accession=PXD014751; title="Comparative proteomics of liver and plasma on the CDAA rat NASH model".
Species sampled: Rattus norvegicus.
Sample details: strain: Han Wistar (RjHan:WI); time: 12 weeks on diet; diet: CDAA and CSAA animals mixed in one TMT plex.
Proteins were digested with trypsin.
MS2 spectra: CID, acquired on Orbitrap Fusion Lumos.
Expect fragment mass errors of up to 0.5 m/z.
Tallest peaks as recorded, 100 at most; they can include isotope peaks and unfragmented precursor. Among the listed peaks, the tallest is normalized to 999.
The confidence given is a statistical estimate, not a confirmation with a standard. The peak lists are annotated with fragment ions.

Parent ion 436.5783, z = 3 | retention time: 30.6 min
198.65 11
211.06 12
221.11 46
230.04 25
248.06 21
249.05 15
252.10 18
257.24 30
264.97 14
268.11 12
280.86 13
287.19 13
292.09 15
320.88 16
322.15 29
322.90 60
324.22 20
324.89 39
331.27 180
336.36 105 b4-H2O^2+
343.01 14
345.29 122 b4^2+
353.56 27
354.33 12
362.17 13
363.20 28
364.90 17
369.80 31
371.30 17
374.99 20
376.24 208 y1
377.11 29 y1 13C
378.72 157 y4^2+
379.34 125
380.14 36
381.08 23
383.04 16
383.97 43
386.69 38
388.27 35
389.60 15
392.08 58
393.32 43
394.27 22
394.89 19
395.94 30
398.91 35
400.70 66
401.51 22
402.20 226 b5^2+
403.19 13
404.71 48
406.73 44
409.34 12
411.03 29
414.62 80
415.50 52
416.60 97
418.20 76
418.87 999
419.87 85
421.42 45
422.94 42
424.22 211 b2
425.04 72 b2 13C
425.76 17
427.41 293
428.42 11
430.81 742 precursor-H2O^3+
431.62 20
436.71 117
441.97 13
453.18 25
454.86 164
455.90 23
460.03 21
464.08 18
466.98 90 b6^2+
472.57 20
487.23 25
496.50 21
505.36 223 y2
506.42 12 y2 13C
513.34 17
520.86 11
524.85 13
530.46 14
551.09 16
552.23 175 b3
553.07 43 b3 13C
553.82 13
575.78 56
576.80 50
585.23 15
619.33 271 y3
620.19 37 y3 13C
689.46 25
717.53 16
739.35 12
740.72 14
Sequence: [TMT6plex]-GHQHNEK[TMT6plex]
How sure: 95%
Calculated mass: 1306.7148 Da; Precursor mass error: -1.3 ppm; Explained intensity: 40%; Bonds covered: 5 of 6; Protein's organism: Rattus norvegicus; Measured neutral mass: 1306.713 Da; Residues the ladder does not order: G1-H2